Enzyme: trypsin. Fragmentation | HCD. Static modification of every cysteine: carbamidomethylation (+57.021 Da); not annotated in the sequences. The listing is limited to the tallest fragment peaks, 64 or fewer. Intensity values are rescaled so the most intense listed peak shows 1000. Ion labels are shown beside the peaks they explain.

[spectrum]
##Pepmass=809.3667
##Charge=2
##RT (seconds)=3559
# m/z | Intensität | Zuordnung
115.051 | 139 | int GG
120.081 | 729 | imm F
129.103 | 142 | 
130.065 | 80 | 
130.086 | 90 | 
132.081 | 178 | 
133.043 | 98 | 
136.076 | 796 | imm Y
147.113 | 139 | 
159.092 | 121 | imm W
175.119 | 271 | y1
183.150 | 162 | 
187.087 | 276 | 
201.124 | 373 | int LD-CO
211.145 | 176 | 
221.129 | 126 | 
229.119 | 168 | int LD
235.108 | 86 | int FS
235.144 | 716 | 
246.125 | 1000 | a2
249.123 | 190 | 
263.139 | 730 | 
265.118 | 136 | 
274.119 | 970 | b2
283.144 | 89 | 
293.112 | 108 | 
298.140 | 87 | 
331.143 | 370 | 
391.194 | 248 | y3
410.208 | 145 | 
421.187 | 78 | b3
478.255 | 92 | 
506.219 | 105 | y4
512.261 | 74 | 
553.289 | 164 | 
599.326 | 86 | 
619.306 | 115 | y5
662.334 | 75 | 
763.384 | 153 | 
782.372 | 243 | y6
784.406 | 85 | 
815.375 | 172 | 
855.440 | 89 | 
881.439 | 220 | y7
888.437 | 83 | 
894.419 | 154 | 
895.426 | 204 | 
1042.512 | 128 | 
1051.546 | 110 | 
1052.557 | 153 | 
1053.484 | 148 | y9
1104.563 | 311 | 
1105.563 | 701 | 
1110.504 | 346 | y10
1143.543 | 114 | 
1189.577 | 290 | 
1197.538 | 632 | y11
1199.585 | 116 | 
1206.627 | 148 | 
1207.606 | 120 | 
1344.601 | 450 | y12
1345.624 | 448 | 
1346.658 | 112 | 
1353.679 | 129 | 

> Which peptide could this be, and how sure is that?
SWFSGGDVYLDTDR
Confidence in the match: 99%
Likely co-fragmented peptide: VYFTPLMTSDELAK, charge 2, m/z 807.91; its peaks: y1 147.113, b2 263.139, b3 410.208, y6 662.334, y7 763.384, y8 894.419, y10 1104.563